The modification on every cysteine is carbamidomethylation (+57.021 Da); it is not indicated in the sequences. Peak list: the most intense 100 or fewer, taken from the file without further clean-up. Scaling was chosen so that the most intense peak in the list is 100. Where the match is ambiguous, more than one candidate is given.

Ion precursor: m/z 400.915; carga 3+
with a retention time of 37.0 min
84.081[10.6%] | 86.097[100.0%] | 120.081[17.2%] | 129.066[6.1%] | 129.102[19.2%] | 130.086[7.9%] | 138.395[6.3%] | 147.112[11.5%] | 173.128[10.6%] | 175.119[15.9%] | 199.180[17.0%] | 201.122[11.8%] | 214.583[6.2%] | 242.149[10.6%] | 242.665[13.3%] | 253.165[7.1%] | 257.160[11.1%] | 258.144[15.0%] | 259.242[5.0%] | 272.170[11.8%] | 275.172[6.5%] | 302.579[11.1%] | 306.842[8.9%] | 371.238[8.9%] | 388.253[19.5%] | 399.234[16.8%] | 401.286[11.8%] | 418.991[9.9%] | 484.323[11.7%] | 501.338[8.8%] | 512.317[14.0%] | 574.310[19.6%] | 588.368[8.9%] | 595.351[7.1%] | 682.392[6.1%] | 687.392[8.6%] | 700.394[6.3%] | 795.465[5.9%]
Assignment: IRELTSLIQK
Confidence: secure, 99%
Mods: none | Elemental formula: C53H97N15O16 | Intensity explained: 67% | Bond coverage: 7 of 9 | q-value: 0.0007 | Source protein: 40S ribosomal protein S3 (ASPBRDRAFT_155391, A0A1L9UFR2) | Neutral mass: 1199.723 Da | Order not shown by the fragments: I1-E3
Ions assigned: 84.081: imm(K-NH3), 86.097: imm(L/I), 129.102: y1-H2O, 130.086: y1-NH3, 147.112: y1, 173.128: internal SL-CO, 201.122: internal SL, 242.149: internal IQ, 253.165: b2-NH3, 257.160: y2-H2O, 258.144: y2-NH3, 275.172: y2, 371.238: a3, 388.253: y3, 399.234: b3, 484.323: a4, 501.338: y4, 512.317: b4, 588.368: y5, 595.351: b5-H2O, 682.392: b6-H2O, 700.394: b6, 795.465: b7-H2O

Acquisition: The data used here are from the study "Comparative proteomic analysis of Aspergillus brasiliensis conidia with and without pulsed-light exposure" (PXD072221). The sample was sourced from Aspergillus brasiliensis CBS 101740. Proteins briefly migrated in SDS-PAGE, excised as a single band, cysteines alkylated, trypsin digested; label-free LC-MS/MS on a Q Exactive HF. Recorded for this sample: strain: CBS 101740; material: conidia; treatment: untreated control; dose: 0 J/cm2. Peptides were produced with trypsin as the protease. MS used: Q Exactive HF.